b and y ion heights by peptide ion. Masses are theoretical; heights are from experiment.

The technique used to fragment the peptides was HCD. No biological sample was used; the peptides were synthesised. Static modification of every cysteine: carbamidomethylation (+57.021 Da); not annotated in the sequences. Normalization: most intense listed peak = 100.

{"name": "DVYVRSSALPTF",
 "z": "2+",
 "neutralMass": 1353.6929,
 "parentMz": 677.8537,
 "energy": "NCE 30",
 "ms2": {"166.086": [5, "y1"],"215.103": [4, "b2"],"267.134": [13, "y2"],"364.187": [63, "y3"],"378.166": [2, "b3"],"439.722": [2, "b8^2"],"477.271": [4, "y4"],"633.336": [2, "b5"],"807.400": [2, "b7"],"878.437": [19, "b8"],"977.541": [2, "y9"],"991.521": [100, "b9"],"1140.605": [5, "y10"],"1189.621": [4, "b11"]}}

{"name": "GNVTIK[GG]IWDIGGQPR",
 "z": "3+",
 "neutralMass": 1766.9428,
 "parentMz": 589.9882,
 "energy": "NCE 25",
 "ms2": {"172.072": [31, "b2"],"175.119": [1, "y1"],"271.140": [14, "b3"],"272.172": [9, "y2"],"314.182": [12, "y6^2"],"372.188": [9, "b4"],"400.230": [2, "y3"],"457.252": [17, "y4"],"464.735": [6, "y8^2"],"485.272": [6, "b5"],"513.790": [1, "b8^2"],"514.273": [100, "y5"],"521.277": [2, "y9^2"],"571.304": [7, "b9^2"],"627.357": [33, "y6"],"627.846": [2, "b10^2"],"642.346": [36, "y10^2"],"656.356": [2, "b11^2"],"698.888": [27, "y11^2"],"727.410": [7, "b6"],"742.384": [47, "y7"],"749.412": [36, "y12^2"],"798.946": [10, "y13^2"],"840.494": [14, "b7"],"928.464": [29, "y8"],"1026.573": [2, "b8"],"1041.548": [14, "y9"],"1141.600": [11, "b9"],"1283.686": [3, "y10"]}}

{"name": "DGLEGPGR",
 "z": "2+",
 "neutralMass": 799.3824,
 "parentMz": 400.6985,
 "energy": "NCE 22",
 "ms2": {"173.056": [6, "b2"],"175.119": [2, "y1"],"232.140": [1, "y2"],"286.140": [16, "b3"],"314.674": [15, "y6^2"],"329.193": [17, "y3"],"386.215": [100, "y4"],"415.182": [14, "b4"],"472.204": [2, "b5"],"515.257": [83, "y5"],"628.341": [9, "y6"],"685.363": [5, "y7"]}}

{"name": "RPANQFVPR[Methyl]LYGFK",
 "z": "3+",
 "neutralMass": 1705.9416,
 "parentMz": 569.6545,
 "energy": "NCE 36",
 "ms2": {"147.113": [58, "y1"],"220.124": [6, "b4^2"],"254.161": [7, "b2"],"284.154": [20, "b5^2"],"294.181": [14, "y2"],"325.198": [7, "b3"],"351.203": [10, "y3"],"357.688": [4, "b6^2"],"407.222": [2, "b7^2"],"439.241": [24, "b4"],"447.763": [8, "y7^2"],"514.266": [8, "y4"],"540.807": [17, "b9^2"],"567.300": [83, "b5"],"597.349": [6, "b10^2"],"627.350": [8, "y5"],"678.880": [10, "b11^2"],"707.391": [100, "b12^2"],"714.368": [48, "b6"],"727.401": [3, "y12^2"],"775.928": [3, "y13^2"],"780.925": [41, "b13^2"],"813.437": [33, "b7"],"894.520": [83, "y7"],"993.588": [24, "y8"],"1140.656": [10, "y9"]}}

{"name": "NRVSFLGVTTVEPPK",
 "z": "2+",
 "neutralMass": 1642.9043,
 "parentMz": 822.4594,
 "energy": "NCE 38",
 "ms2": {"147.113": [13, "y1"],"244.166": [65, "y2"],"271.151": [4, "b2"],"341.218": [100, "y3"],"387.716": [2, "b7^2"],"437.251": [3, "b8^2"],"457.252": [2, "b4"],"470.261": [2, "y4"],"487.775": [3, "b9^2"],"604.320": [4, "b5"],"717.404": [6, "b6"],"774.426": [18, "b7"],"873.494": [12, "b8"],"974.542": [4, "b9"],"1075.589": [13, "b10"],"1174.658": [8, "b11"],"1303.700": [37, "b12"]}}

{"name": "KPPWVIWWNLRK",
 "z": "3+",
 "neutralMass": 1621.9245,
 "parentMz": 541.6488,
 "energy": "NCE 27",
 "ms2": {"147.113": [7, "y1"],"226.155": [8, "b2"],"265.674": [3, "y4^2"],"303.214": [2, "y2"],"358.714": [9, "y5^2"],"416.298": [4, "y3"],"451.753": [13, "y6^2"],"454.263": [2, "b7^2"],"508.295": [6, "y7^2"],"509.287": [5, "b4"],"530.341": [26, "y4"],"608.355": [21, "b5"],"650.869": [5, "y9^2"],"660.866": [1, "b10^2"],"699.396": [71, "y10^2"],"716.420": [36, "y5"],"721.440": [23, "b6"],"738.917": [4, "b11^2"],"747.922": [100, "y11^2"],"902.500": [25, "y6"],"907.519": [7, "b7"],"1015.584": [7, "y7"],"1114.652": [3, "y8"]}}

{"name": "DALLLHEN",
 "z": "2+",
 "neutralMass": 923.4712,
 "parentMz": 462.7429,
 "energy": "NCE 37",
 "ms2": {"133.061": [7, "y1"],"187.071": [61, "b2"],"262.103": [6, "y2"],"300.155": [21, "b3"],"313.169": [1, "y5^2"],"399.162": [100, "y3"],"413.239": [2, "b4"],"512.246": [36, "y4"],"625.330": [28, "y5"],"738.414": [7, "y6"]}}